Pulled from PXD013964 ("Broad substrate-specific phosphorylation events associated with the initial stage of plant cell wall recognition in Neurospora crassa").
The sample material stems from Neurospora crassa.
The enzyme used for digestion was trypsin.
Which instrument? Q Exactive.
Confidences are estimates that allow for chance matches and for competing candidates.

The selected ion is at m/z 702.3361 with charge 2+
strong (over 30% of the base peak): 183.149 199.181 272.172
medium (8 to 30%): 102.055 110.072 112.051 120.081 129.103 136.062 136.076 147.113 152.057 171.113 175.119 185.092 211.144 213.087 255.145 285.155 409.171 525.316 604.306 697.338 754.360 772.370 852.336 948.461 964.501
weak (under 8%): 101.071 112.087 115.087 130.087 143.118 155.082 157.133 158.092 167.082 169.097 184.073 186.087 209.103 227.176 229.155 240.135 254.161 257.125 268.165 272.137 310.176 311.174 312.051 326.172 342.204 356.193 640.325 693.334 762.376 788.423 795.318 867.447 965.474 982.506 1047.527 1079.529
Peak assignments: 272.172 = y(2), 183.149 = int PL-CO, 199.181 = a(2), 175.119 = y(1), 754.360 = y(10)-H3PO4, 852.336 = y(10), 213.087 = int DP, 964.501 = y(12)-H3PO4, 285.155 = int LGGG, 185.092 = int DP-CO, 211.144 = int PL, 697.338 = y(9)-H3PO4, 171.113 = int LG, 255.145 = y(2)-NH3, 326.172 = int IDP, 227.176 = b(2), 158.092 = y(1)-NH3, 342.204 = b(3), 693.334 = p-H2O^2, 268.165 = int PLG, 867.447 = y(11)-H3PO4, 254.161 = y(2)-H2O, 112.087 = immonium R-NH3, 795.318 = y(9), 640.325 = y(8)-H3PO4, 1079.529 = y(13)-H3PO4, 143.118 = int LG-CO
Proposed peptide: LIDPLGGGGGGGT[Phospho]PR (confidence 99%)
Calculated mass: 1402.6606 Da
Precursor mass error: -2.1 ppm
Bond coverage: 6 of 14
Protein: Uncharacterized protein (NCU02519, Q7SHU4)
Position in protein: 209-223